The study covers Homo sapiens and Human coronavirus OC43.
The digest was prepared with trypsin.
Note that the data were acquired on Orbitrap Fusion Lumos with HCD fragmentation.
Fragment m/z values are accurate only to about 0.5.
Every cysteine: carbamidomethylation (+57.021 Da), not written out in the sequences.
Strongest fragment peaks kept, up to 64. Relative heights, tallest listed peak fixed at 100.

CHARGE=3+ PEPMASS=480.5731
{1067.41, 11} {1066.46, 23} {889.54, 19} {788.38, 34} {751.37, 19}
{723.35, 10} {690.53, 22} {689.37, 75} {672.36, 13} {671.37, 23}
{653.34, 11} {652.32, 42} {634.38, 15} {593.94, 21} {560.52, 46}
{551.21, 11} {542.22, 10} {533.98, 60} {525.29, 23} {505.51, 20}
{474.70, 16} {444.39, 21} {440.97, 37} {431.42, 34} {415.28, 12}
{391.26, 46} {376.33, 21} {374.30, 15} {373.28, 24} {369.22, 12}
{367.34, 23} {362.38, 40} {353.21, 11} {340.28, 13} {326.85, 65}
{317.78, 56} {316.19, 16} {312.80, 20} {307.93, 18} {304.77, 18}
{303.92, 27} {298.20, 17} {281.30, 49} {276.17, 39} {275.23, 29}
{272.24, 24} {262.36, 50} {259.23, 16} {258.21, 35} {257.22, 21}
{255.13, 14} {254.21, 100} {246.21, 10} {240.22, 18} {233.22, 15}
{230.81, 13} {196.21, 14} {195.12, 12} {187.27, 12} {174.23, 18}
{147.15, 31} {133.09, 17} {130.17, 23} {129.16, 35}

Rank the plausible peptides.
1) RPHCTVEEGVQK | confident, 99%

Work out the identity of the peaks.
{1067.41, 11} [b9 isotope] {1066.46, 23} [b9] {889.54, 19} [y8] {788.38, 34} [y7] {751.37, 19} [b6]
{723.35, 10} [n/a] {690.53, 22} [y6 isotope] {689.37, 75} [y6] {672.36, 13} [y6-H2O isotope] {671.37, 23} [y6-H2O]
{653.34, 11} [b5 isotope] {652.32, 42} [b5] {634.38, 15} [n/a] {593.94, 21} [y10^2] {560.52, 46} [y5]
{551.21, 11} [b4] {542.22, 10} [n/a] {533.98, 60} [b9^2] {525.29, 23} [n/a] {505.51, 20} [b8^2]
{474.70, 16} [precursor-H2O^3] {444.39, 21} [n/a] {440.97, 37} [b7^2] {431.42, 34} [y4] {415.28, 12} [n/a]
{391.26, 46} [b3] {376.33, 21} [b6^2] {374.30, 15} [y3] {373.28, 24} [b3-H2O] {369.22, 12} [n/a]
{367.34, 23} [b6-H2O^2] {362.38, 40} [n/a] {353.21, 11} [n/a] {340.28, 13} [n/a] {326.85, 65} [b5^2]
{317.78, 56} [n/a] {316.19, 16} [n/a] {312.80, 20} [n/a] {307.93, 18} [n/a] {304.77, 18} [n/a]
{303.92, 27} [n/a] {298.20, 17} [n/a] {281.30, 49} [n/a] {276.17, 39} [b4^2] {275.23, 29} [y2]
{272.24, 24} [n/a] {262.36, 50} [n/a] {259.23, 16} [n/a] {258.21, 35} [y2-NH3] {257.22, 21} [y2-H2O]
{255.13, 14} [n/a] {254.21, 100} [b2] {246.21, 10} [n/a] {240.22, 18} [n/a] {233.22, 15} [n/a]
{230.81, 13} [n/a] {196.21, 14} [b3^2] {195.12, 12} [n/a] {187.27, 12} [n/a] {174.23, 18} [n/a]
{147.15, 31} [y1] {133.09, 17} [n/a] {130.17, 23} [n/a] {129.16, 35} [a1 or y1-H2O]

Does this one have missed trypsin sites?
Zero missed sites.

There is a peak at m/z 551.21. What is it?
m/z 551.21 is b4: the first 4 residues (RPHC), charge 1+.

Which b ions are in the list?
b2, b3, b4, b5, b6, b7, b8 and b9.